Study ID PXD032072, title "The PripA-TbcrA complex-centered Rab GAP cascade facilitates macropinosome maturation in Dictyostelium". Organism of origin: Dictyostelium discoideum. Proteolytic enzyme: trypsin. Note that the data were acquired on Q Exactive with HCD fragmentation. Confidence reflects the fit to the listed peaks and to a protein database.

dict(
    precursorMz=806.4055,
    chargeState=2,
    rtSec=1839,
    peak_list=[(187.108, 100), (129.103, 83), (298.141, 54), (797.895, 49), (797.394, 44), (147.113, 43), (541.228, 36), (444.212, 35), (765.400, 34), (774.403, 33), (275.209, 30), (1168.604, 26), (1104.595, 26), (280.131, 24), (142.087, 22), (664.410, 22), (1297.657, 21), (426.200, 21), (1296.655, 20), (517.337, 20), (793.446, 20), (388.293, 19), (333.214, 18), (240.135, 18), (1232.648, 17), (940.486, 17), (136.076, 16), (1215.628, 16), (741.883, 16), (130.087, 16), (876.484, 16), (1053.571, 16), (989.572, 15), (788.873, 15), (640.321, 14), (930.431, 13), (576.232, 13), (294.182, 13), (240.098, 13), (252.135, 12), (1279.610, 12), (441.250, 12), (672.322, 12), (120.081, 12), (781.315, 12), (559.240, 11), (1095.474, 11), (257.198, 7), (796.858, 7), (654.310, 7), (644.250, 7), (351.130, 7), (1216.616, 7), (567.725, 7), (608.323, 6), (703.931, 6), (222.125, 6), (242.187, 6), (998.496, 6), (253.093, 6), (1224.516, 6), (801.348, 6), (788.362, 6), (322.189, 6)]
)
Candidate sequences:
1. EK(+58.01)QDLM(+15.99)EFEIKK	leaning, 75%
2. none of these	doubtful, 25%
Annotated peaks:
120.081,imm(F)
129.103,y1-H2O+
130.087,y1-NH3+
147.113,y1+
242.187,int(IK)
257.198,y2-H2O+
275.209,y2+
298.141,b2-H2O+
388.293,y3+
426.200,b3-H2O+
444.212,b3+
517.337,y4+
541.228,b4-H2O+
559.240,b4+
640.321,y10-NH3++
654.310,b5-H2O+
664.410,y5+
672.322,b5+
741.883,y11++
774.403,parent-CH4SO++
793.446,y6+
797.394,parent-H2O++
797.895,parent-NH3++
801.348,b6-H2O+
876.484,y7-CH4SO+
940.486,y7+
989.572,y8-CH4SO+
1053.571,y8+
1095.474,b8+
1104.595,y9-CH4SO+
1168.604,y9+
1224.516,b9+
1296.655,y10+
1297.657,y10+ isotope